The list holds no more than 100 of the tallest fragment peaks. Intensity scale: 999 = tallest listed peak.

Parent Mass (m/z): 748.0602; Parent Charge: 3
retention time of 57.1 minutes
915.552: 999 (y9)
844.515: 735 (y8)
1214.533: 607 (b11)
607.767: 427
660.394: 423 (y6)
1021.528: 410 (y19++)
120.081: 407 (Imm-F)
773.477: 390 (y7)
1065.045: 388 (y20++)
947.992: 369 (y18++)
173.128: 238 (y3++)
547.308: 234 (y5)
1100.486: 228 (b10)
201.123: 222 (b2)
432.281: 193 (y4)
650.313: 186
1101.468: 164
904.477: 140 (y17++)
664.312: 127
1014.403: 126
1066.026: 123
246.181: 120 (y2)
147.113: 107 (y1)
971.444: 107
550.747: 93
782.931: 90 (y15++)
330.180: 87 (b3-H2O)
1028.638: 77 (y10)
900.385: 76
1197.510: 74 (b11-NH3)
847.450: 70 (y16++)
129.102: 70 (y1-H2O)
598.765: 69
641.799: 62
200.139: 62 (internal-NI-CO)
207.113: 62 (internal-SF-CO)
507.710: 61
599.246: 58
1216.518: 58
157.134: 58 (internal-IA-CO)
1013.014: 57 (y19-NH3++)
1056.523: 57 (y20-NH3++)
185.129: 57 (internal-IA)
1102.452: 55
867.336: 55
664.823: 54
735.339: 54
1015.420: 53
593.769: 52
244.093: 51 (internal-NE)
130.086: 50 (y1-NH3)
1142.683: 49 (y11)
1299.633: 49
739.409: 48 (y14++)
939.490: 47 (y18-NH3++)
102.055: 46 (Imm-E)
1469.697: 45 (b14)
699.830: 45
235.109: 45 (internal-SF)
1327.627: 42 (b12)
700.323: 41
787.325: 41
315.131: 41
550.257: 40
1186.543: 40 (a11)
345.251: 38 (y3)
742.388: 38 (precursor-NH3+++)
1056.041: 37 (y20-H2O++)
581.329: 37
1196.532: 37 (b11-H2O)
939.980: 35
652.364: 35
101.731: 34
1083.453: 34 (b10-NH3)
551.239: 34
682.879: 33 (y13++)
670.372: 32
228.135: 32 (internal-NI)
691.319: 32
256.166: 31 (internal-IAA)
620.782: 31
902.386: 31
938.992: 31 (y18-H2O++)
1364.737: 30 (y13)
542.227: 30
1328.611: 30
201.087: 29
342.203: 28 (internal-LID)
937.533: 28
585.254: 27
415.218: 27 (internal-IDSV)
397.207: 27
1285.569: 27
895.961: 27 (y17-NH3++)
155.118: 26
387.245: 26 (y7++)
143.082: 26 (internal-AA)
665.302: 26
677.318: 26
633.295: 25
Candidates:
1. LSFSNESIAENIAALIDSVVK + a sodium ion in place of a proton (+21.982 Da) (site open), probability 90%
Protein: Large ribosomal subunit protein uL1 (rplA, B2UQY5); Protein positions: 179-199; Taxon: Akkermansia muciniphila; Observed mass: 2241.159 Da

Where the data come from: The material is from Akkermansia muciniphila ATCC BAA-835. Sample details: strain: MucT (ATCC BAA-835); material: cells; medium: basal medium; treatment: vehicle control; time: 21 h. Cleavage enzyme: trypsin. Precursors were fragmented using HCD; instrument: Orbitrap Exploris 480.